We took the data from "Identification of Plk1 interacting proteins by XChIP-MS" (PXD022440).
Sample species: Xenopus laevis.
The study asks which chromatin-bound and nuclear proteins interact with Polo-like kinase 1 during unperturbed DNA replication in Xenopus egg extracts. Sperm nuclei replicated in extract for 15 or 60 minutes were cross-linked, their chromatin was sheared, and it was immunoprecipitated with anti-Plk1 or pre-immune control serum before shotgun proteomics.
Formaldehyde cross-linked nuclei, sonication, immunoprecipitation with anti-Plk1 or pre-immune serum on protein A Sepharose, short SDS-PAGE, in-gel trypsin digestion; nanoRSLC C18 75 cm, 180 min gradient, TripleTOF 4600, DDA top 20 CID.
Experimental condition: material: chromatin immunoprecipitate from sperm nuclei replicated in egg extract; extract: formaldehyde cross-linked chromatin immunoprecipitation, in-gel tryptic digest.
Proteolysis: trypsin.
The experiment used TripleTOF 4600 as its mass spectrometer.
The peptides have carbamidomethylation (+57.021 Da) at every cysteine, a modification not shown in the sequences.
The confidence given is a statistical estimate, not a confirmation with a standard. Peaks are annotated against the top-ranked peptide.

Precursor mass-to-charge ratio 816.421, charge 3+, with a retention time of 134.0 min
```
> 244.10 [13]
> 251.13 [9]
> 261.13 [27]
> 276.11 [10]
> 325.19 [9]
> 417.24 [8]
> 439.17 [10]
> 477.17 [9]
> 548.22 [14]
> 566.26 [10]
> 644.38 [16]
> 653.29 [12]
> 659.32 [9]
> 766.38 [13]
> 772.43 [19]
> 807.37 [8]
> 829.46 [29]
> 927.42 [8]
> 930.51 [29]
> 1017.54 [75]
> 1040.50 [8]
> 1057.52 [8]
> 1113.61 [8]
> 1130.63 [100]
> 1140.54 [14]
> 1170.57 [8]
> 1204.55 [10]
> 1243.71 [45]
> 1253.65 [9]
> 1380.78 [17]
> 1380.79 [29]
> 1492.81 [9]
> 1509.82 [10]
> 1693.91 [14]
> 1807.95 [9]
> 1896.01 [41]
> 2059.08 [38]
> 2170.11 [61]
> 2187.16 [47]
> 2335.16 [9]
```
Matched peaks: y3+ = 417.24 | y6+ = 644.38 | y7+ = 772.43 | y8+ = 829.46 | y9+ = 930.51 | y10+ = 1017.54 | y11+ = 1130.63 | y12+ = 1243.71 | y13+ = 1380.78 | y14+ = 1509.82 | y16+ = 1693.91 | y18+ = 1896.01 | y19+ = 2059.08 | y20+ = 2187.16 | b2+ = 261.13 | b10+ = 1204.55 | b11++ = 659.32 | y11-NH3+ = 1113.61 | y14-NH3+ = 1492.81 | y20-NH3+ = 2170.11 | b3-CH4SO+ = 325.19 | b10-CH4SO+ = 1140.54 | M[Oxidation]Q internal = 276.11
Leading candidate: LM[Oxidation]QYSDALEHLLSTGQGAVLER
Reliability: 0.99
Mods: oxidation on M2
Calculated monoisotopic mass: 2446.2162 Da
Explained intensity: 78%
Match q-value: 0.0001
Observed mass: 2446.241 Da
Stretches of unproven order: L1-M2, S5-D6, A7-L8, G17-V19, L20-R22